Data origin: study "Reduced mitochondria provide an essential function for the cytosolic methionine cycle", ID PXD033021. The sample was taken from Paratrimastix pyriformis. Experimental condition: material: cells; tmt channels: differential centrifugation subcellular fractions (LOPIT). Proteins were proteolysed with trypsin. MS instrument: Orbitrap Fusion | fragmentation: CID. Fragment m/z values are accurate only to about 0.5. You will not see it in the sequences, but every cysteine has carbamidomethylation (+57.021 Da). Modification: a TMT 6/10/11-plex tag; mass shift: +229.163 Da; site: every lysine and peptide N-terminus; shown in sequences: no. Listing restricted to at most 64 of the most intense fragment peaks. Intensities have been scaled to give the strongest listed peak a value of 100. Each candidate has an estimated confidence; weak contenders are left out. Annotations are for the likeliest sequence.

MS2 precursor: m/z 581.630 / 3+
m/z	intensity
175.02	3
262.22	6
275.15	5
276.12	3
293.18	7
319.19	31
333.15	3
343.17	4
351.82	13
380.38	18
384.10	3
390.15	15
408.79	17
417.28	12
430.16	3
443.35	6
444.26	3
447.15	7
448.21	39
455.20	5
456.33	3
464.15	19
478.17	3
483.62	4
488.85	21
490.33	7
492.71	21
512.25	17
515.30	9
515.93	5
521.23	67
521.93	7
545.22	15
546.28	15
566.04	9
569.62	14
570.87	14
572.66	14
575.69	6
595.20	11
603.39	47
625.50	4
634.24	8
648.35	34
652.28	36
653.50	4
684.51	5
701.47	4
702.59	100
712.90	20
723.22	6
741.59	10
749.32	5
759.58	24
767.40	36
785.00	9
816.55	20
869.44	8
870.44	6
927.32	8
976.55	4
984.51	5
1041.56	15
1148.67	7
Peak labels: 175.02 = y1 +R; 262.22 = y2 +S; 319.19 = y3 +G; 448.21 = y4 +E; 595.20 = y5 +F; 652.28 = y6 +G; 767.40 = y7 +D; 384.10 = y7(2+); 927.32 = y8 +C; 464.15 = y8(2+); 984.51 = y9 +G; 492.71 = y9(2+); 1041.56 = y10 +G; 521.23 = y10(2+); 343.17 = b1 +I; 490.33 = b2 +F; 603.39 = b3 +L; 702.59 = b4 +V; 351.82 = b4(2+); 759.58 = b5 +G; 380.38 = b5(2+); 816.55 = b6 +G; 408.79 = b6(2+); 976.55 = b7 +C; 488.85 = b7(2+); 1148.67 = b9 +DG; 648.35 = b10(2+) +F; 712.90 = b11(2+) +E; 785.00 = b13(2+) +GS; 430.16 = y4-H2O; 634.24 = y6-H2O; 749.32 = y7-H2O; 455.20 = y8-H2O(2+); 512.25 = y10-H2O(2+); 684.51 = b4-H2O; 566.04 = b9-H2O(2+); 741.59 = b12(2+) or b5-H2O
Candidates: {"IFLVGGCDGFEGSR": "99%"}
Modified residues: only the fixed ones
Molecular formula: C74[13C]4H120N19[15N]O23S
Theoretical neutral mass: 1741.8660 Da
Cleavages seen: 13 of 13
Order not fixed by the main ion series: none